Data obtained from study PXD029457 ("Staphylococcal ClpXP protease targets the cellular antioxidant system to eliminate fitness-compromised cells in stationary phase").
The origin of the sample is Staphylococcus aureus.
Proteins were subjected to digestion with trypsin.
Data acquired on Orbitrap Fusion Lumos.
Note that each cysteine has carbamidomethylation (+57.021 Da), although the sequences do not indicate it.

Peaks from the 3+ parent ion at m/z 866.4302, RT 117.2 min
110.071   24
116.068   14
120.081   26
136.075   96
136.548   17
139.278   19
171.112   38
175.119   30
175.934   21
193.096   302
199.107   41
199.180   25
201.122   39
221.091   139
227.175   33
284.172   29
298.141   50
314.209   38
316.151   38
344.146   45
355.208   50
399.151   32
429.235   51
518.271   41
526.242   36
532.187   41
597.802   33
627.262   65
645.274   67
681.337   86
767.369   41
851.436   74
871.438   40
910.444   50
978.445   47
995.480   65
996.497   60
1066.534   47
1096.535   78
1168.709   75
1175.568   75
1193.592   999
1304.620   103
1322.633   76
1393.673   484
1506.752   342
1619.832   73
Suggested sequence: GYLDDVDSLIIAEPTGSGIYYAHK - 99%
Mods: none; Formula: C118H177N27O39; Precursor mass error: -0.4 ppm; Protein: Probable succinyl-diaminopimelate desuccinylase (ACR79_12235, A0A1S6BAQ0); Taxon: Staphylococcus aureus; Measured neutral mass: 2596.269 Da; Order not fixed by the main ion series: G1-Y2, L3-L9, G16-S17, G18-I19, H23-K24
Fragment matches: 110.071: H immonium | 136.075: Y immonium | 171.112: int(GI) | 193.096: a2 | 199.107: int(PT) | 199.180: int(LI-CO) | 201.122: int(SL) | 221.091: b2 | 227.175: int(LI) | 284.172: y2 | 298.141: int(AEP) | 314.209: int(SLI) | 316.151: int(DSL) | 344.146: int(LDD) | 355.208: y3 | 429.235: int(DSLI) | 518.271: y4 | 681.337: y5 | 851.436: y7 | 978.445: b9 | 995.480: y9 | 1066.534: y20-NH3++ | 1096.535: y10 | 1175.568: y11-H2O | 1193.592: y11 | 1304.620: y12-H2O | 1322.633: y12 | 1393.673: y13 | 1506.752: y14 | 1619.832: y15